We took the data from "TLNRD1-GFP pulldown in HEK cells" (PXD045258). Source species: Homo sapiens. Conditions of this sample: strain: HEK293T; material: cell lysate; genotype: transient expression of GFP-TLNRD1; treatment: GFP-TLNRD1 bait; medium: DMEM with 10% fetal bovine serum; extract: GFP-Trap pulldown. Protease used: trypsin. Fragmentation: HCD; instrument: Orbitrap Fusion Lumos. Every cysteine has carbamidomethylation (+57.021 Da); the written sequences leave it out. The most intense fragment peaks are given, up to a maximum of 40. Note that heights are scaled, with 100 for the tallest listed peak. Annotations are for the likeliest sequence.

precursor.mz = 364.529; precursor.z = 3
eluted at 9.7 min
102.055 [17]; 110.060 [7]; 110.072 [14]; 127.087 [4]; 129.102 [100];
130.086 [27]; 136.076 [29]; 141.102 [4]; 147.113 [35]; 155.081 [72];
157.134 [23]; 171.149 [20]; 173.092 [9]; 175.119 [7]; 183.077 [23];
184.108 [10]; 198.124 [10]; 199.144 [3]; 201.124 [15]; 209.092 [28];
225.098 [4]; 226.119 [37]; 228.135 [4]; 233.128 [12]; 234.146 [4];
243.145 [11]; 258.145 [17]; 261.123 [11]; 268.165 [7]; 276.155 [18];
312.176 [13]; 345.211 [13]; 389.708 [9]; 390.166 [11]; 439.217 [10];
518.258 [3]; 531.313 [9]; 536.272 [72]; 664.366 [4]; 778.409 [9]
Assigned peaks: 147.113 y1 +K | 276.155 y2 +E | 439.217 y3 +Y | 536.272 y4 +P | 664.366 y5 +K | 778.409 y6 +N | 389.708 y6 2+ | 129.102 y1-H2O | 130.086 y1-NH3 | 258.145 y2-H2O | 518.258 y4-H2O | 183.077 b2-H2O | 102.055 a1 | 173.092 a2 | 390.166 internal PYE | 136.076 imm Y
Rank 1: EAINKPYEK
Confidence: confident
Also possible: none in contention
Chemical formula: C49H78N12O16
Backbone bonds with an ion: 6 of 8
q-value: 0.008
From protein: Krev interaction trapped protein 1 (KRIT1, O00522)
Protein positions: 413-421
Species: Homo sapiens
Order taken from the database: E1-I3